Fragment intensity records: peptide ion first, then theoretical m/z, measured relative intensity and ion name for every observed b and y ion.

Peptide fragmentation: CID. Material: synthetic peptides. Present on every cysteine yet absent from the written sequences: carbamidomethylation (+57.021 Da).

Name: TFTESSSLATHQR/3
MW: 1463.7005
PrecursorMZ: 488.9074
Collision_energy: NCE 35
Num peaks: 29
152.092 1 y2(2+)
175.119 3 y1
220.622 4 y3(2+)
249.123 100 b2
271.146 7 y4(2+)
303.178 8 y2
306.664 12 y5(2+)
350.171 7 b3
363.206 5 y6(2+)
406.722 16 y7(2+)
440.236 13 y3
450.238 29 y8(2+)
479.214 22 b4
493.754 33 y9(2+)
541.284 18 y4
558.276 74 y10(2+)
566.246 2 b5
581.772 5 b11(2+)
612.321 16 y5
653.278 1 b6
682.334 23 y12(2+)
725.405 2 y6
740.310 1 b7
812.437 1 y7
853.394 1 b8
899.469 1 y8
924.431 1 b9
986.501 1 y9
1025.479 1 b10

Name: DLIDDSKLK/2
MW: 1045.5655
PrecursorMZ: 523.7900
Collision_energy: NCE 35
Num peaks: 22
147.113 1 y1
229.118 32 b2
238.166 1 y4(2+)
260.197 3 y2
295.679 1 y5(2+)
342.202 7 b3
353.193 1 y6(2+)
388.292 1 y3
394.195 1 b7(2+)
409.735 48 y7(2+)
450.737 1 b8(2+)
457.229 8 b4
466.277 23 y8(2+)
475.324 12 y4
572.256 4 b5
590.351 24 y5
659.288 2 b6
705.378 100 y6
787.383 2 b7
818.462 71 y7
900.467 8 b8
931.546 1 y8

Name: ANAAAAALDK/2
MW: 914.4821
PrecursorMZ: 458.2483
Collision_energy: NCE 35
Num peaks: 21
147.113 1 y1
186.087 30 b2
257.124 33 b3
259.153 1 y5(2+)
262.140 7 y2
328.162 20 b4
330.190 1 y7(2+)
365.708 5 y8(2+)
375.224 7 y3
399.199 15 b5
422.730 7 y9(2+)
446.261 19 y4
470.236 5 b6
517.298 49 y5
541.273 3 b7
588.335 100 y6
654.357 4 b8
659.372 63 y7
730.409 69 y8
769.384 3 b9
844.452 1 y9

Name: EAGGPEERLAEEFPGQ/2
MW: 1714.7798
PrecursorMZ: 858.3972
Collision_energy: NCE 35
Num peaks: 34
301.151 48 y3
315.130 1 b4
412.183 1 b5
448.219 28 y4
470.230 1 b9(2+)
541.225 1 b6
570.270 1 b11(2+)
577.262 4 y5
634.791 2 b12(2+)
670.268 1 b7
701.336 2 y12(2+)
706.304 6 y6
708.326 7 b13(2+)
729.847 2 y13(2+)
756.852 8 b14(2+)
758.357 6 y14(2+)
777.341 4 y7
785.363 12 b15(2+)
793.876 1 y15(2+)
826.369 2 b8
890.425 1 y8
939.453 4 b9
1010.490 14 b10
1046.526 3 y9
1139.533 14 b11
1175.569 2 y10
1268.575 33 b12
1304.612 1 y11
1401.664 1 y12
1415.644 100 b13
1458.686 1 y13
1515.707 1 y14
1569.718 2 b15
1586.745 1 y15

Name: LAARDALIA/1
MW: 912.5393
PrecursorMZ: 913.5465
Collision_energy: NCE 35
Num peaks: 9
387.260 1 y4
412.267 18 b4
527.294 44 b5
598.331 12 b6
658.388 9 y6
711.415 44 b7
729.425 11 y7
800.462 5 y8
824.499 100 b8

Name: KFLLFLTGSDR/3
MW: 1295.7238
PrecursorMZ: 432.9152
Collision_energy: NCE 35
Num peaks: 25
175.119 20 y1
189.093 1 y3(2+)
195.131 1 b3(2+)
217.603 4 y4(2+)
251.673 1 b4(2+)
268.127 93 y5(2+)
276.171 2 b2
290.146 5 y2
324.669 35 y6(2+)
377.178 24 y3
381.749 100 b6(2+)
389.255 12 b3
398.203 8 y7(2+)
454.745 2 y8(2+)
460.784 6 b8(2+)
502.339 26 b4
504.300 5 b9(2+)
511.287 1 y9(2+)
535.247 95 y5
561.813 2 b10(2+)
584.822 4 y10(2+)
648.331 5 y6
649.407 67 b5
762.491 60 b6
863.539 3 b7

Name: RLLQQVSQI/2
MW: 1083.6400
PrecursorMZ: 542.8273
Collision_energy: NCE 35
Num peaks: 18
256.171 1 b4(2+)
260.160 12 y2
270.192 2 b2
320.200 3 b5(2+)
347.193 42 y3
369.735 27 b6(2+)
383.277 13 b3
413.251 21 b7(2+)
446.261 11 y4
477.280 77 b8(2+)
511.335 23 b4
574.320 12 y5
639.394 23 b5
702.378 8 y6
738.462 100 b6
815.462 2 y7
825.494 33 b7
953.553 17 b8

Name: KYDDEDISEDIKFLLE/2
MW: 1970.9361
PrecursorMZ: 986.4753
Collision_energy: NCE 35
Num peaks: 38
292.166 1 b2
374.229 4 y3
407.193 7 b3
521.297 6 y4
522.219 18 b4
547.292 1 y9(2+)
548.227 1 b9(2+)
605.741 2 b10(2+)
649.392 19 y5
651.262 9 b5
661.348 1 y11(2+)
662.283 1 b11(2+)
726.330 5 b12(2+)
762.476 32 y6
766.289 32 b6
783.383 5 y13(2+)
799.865 37 b13(2+)
856.407 78 b14(2+)
877.503 10 y7
879.373 58 b7
912.949 100 b15(2+)
922.428 7 y15(2+)
966.405 11 b8
1006.546 3 y8
1093.578 25 y9
1095.448 26 b9
1206.662 17 y10
1210.475 54 b10
1321.689 7 y11
1323.559 65 b11
1450.731 12 y12
1451.654 33 b12
1565.758 6 y13
1598.722 4 b13
1680.785 4 y14
1711.806 3 b14
1824.890 1 b15
1843.848 2 y15

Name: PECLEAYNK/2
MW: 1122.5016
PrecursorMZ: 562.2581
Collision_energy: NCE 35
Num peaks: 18
227.103 24 b2
248.132 1 y4(2+)
261.156 8 y2
369.195 1 y6(2+)
387.133 23 b3
424.219 14 y3
449.210 3 y7(2+)
495.256 35 y4
500.217 11 b4
513.732 3 y8(2+)
624.299 28 y5
629.260 21 b5
700.297 16 b6
737.383 28 y6
863.360 11 b7
897.413 100 y7
977.403 9 b8
1026.456 19 y8

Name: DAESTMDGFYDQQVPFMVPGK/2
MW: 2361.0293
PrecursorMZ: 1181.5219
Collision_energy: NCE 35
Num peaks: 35
400.255 11 y4
403.146 1 b4
504.194 1 b5
531.296 3 y5
623.318 1 y11(2+)
635.234 1 b6
678.364 1 y6
704.850 1 y12(2+)
750.261 3 b7
775.417 100 y7
778.384 1 y13(2+)
807.283 1 b8
864.409 1 y15(2+)
874.486 12 y8
929.929 1 y16(2+)
954.351 8 b9
980.453 2 y17(2+)
1002.544 6 y9
1023.969 3 y18(2+)
1088.490 2 y19(2+)
1117.414 10 b10
1130.603 7 y10
1232.441 3 b11
1245.630 13 y11
1360.500 3 b12
1408.693 19 y12
1488.558 9 b13
1555.761 3 y13
1587.627 71 b14
1612.783 8 y14
1684.680 1 b15
1727.810 5 y15
1831.748 4 b16
1858.850 2 y16
1962.788 11 b17